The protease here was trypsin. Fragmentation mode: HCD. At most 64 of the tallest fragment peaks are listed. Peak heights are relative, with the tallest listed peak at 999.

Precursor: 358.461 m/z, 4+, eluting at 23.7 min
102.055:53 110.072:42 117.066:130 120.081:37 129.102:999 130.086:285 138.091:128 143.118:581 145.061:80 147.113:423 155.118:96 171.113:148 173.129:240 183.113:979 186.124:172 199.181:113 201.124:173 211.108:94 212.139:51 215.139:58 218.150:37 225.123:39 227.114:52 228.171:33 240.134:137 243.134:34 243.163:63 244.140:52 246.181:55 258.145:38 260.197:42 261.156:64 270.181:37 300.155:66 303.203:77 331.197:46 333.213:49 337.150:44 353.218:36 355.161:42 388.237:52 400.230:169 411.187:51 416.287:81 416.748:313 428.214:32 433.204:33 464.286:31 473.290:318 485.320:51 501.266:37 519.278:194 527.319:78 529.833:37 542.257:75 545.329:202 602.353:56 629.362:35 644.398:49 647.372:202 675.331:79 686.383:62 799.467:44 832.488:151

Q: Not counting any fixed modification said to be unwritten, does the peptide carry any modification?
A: No, none to report.

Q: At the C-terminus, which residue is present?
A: Lysine, written K.

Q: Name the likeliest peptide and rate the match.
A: EVGSIIGKKGESVK, confident

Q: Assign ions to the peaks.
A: 102.055 [a1], 129.102 [y1-H2O], 130.086 [y1-NH3], 147.113 [y1], 201.124 [a2], 211.108 [b2-H2O], 228.171 [y2-H2O], 246.181 [y2], 258.145 [a3], 333.213 [y3], 355.161 [b4-H2O], 388.237 [y7^2], 416.748 [y8^2], 464.286 [y9-H2O^2], 473.290 [y9^2], 501.266 [y5-H2O], 519.278 [y5], 529.833 [y10^2], 629.362 [y6-H2O], 647.372 [y6], 832.488 [y8]

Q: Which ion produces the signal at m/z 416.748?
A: m/z 416.748: y8^2, the last 8 residues (GKKGESVK), charge 2+.

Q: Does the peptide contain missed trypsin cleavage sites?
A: Yes, 2; the enzyme did not cut after K8 and K9.

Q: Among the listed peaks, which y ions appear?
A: y1, y2, y3, y5, y6, y7, y8, y9 and y10.